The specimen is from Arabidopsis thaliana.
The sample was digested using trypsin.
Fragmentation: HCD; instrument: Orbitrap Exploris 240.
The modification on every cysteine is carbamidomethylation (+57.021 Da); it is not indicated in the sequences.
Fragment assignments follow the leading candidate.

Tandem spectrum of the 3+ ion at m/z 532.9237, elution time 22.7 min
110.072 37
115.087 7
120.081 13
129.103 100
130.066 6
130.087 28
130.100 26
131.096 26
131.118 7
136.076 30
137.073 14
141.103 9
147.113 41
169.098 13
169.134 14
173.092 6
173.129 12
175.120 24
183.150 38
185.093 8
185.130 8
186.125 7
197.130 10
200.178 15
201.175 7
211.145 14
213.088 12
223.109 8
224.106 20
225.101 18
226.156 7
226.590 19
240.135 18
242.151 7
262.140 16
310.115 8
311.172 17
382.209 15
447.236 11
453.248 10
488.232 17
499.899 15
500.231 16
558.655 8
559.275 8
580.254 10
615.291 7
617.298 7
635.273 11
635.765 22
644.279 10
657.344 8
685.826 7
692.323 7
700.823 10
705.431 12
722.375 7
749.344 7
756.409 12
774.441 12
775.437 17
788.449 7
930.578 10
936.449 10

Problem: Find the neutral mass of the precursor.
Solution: 1595.749 Da, which is the difference m/z − 1.00728 multiplied by 3.

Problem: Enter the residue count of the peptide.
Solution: 14 amino acid residues.

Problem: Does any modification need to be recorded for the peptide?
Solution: Nope.

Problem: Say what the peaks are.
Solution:
y1 +K 147.113
y2 +D 262.140
y4 +PE 488.232
y5 +A 559.275
y10²⁺ 580.254
y11²⁺ +Q 644.279
y12²⁺ +L 700.823
y13²⁺ +P 749.344
y13³⁺ 499.899
b2 +VP 197.130
y1-H2O 129.103
y1-NH3 130.087
y11-H2O²⁺ 635.273
y11-NH3²⁺ 635.765
a2 169.134
Imm-H 110.072
y13³⁺ iso1 500.231

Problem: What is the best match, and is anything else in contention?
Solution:
1. VPLQACMHTAPEDK | 0.99